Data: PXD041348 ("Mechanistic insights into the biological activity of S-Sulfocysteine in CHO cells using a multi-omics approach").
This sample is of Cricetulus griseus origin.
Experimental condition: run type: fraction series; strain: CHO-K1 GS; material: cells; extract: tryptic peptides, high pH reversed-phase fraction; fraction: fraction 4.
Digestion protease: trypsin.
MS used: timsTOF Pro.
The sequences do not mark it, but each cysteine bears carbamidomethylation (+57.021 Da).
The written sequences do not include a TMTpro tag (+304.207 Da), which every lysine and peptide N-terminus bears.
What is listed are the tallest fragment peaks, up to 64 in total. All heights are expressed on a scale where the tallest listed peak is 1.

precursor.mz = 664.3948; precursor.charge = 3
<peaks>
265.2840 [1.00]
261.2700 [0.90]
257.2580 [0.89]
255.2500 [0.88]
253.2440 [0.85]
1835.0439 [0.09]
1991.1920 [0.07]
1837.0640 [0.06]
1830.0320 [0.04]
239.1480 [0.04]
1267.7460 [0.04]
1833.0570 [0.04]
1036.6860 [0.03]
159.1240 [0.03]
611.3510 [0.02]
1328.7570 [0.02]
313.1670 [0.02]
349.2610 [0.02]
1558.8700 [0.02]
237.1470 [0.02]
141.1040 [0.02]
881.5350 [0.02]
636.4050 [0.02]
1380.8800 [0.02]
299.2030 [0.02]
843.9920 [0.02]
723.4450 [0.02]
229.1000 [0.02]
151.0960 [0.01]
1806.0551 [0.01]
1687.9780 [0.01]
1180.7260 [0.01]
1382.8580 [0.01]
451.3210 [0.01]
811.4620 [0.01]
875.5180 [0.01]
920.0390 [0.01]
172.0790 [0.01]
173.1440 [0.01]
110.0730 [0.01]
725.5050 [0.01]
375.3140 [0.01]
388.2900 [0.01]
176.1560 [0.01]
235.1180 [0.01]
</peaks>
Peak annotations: y1 +K at 451.3210; y2 +C at 611.3510; y4 +SI at 811.4620; b6 at 1180.7260; b7 +S at 1267.7460
Putative peptide: GKLESGSICK - 60%
Measured neutral mass: 1990.163 Da